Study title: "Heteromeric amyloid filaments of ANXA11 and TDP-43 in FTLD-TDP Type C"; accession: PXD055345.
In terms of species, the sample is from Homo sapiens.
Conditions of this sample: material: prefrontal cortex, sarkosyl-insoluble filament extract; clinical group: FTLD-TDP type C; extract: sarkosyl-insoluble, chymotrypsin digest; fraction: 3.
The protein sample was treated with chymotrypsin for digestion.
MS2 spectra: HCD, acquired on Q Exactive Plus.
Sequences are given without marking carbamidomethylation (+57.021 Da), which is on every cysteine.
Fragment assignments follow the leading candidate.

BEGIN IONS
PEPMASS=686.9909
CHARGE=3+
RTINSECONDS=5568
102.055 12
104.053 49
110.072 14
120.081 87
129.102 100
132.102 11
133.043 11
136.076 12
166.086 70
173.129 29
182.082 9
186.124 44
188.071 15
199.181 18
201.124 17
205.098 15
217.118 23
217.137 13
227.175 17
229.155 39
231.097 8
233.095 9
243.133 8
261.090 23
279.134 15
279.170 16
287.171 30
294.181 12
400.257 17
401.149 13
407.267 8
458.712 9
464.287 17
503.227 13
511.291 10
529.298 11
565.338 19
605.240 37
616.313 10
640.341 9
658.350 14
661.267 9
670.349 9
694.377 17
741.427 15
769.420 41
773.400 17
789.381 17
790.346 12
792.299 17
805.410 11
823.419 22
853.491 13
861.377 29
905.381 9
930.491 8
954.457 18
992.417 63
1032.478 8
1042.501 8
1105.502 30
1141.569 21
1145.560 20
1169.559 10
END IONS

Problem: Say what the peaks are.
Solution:
166.086 → y(1) +F
279.170 → y(2) +I
407.267 → y(3) +K
464.287 → y(4) +G
565.338 → y(5) +T
694.377 → y(6) +E
823.419 → y(7) +E
954.457 → y(8) +M
201.124 → b(2) +SL
790.346 → b(7)
861.377 → b(8) +A
992.417 → b(9) +M
1105.502 → b(10) +I
805.410 → y(7)-H2O
173.129 → a(2)
287.171 → TGK internal
400.257 → TGKI internal
102.055 → E immonium
104.053 → M immonium
120.081 → F immonium
133.043 → C(cam) immonium

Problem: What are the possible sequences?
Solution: SLCEKGDAMIMEETGKIF
Confidence in the match: secure
Also possible: none